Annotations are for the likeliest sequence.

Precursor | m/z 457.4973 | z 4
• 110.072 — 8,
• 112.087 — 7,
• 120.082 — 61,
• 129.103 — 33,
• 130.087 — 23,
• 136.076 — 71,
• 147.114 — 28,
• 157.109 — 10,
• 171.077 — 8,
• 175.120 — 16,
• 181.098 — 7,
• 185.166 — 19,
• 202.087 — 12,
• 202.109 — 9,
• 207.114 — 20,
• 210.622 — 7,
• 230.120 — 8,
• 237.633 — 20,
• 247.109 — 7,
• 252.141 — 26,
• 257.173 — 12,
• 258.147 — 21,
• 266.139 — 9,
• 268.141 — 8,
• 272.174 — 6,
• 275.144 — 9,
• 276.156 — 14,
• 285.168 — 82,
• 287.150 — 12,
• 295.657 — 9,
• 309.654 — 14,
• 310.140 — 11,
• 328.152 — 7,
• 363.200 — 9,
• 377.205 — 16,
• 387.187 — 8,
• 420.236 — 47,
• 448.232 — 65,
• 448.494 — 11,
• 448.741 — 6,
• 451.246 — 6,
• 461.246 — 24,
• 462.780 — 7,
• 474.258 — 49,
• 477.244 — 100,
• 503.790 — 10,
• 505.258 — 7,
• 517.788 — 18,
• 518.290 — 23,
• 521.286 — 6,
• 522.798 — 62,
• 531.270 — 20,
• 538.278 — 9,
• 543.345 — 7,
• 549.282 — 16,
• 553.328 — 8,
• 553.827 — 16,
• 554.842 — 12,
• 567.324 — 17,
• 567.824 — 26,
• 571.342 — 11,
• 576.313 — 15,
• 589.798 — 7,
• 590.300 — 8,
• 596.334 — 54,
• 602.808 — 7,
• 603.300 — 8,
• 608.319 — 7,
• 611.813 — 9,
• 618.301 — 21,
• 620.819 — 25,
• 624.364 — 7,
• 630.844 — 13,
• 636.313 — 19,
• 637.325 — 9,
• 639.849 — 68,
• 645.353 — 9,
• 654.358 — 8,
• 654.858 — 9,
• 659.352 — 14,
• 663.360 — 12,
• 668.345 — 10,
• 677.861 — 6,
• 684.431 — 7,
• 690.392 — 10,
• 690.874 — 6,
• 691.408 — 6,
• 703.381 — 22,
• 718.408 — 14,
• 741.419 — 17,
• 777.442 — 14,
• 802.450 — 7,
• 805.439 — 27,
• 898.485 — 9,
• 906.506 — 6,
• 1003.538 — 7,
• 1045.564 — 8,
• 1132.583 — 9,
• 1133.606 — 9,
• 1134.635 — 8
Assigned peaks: y(1) +K = 147.11; y(2) +E = 276.16; y(3) +T = 377.21; y(4) +P = 474.26; y(4)^2 = 237.63; y(7) +PGL = 741.42; y(9)^2 +FR = 522.80; y(10)^2 +F = 596.33; y(11)^2 +S = 639.85; b(2) +RQ = 285.17; b(3) +Y = 448.23; b(4) +T = 549.28; b(4)^2 = 275.14; b(5) +S = 636.31; b(10)^2 = 620.82; y(1)-H2O = 129.10; y(1)-NH3 = 130.09; y(2)-H2O = 258.15; y(11)-H2O^2 = 630.84; b(2)-NH3 = 268.14; b(4)-H2O = 531.27; b(4)-H2O^2 = 266.14; b(5)-H2O = 618.30; b(5)-H2O^2 = 309.65; b(10)-H2O^2 = 611.81; a(2) = 257.17; a(3) = 420.24; a(4) = 521.29; a(5) = 608.32; int. PTE-H2O = 310.14; int. PTE = 328.15; int. FFR = 451.25; int. SFFR = 538.28; R-NH3 immonium = 112.09; F immonium = 120.08; Y immonium = 136.08
Likeliest peptide: RQYTSFFRPGLPTEK
Estimated probability: 99%
Theoretical neutral mass: 1825.9475 Da
Error: +6.9 ppm
Share of listed intensity explained: 54%
Backbone bonds with an ion: 11 of 14
Species: Homo sapiens

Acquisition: Derived from Homo sapiens. The proteins were cleaved with trypsin. Fragmentation mode: HCD.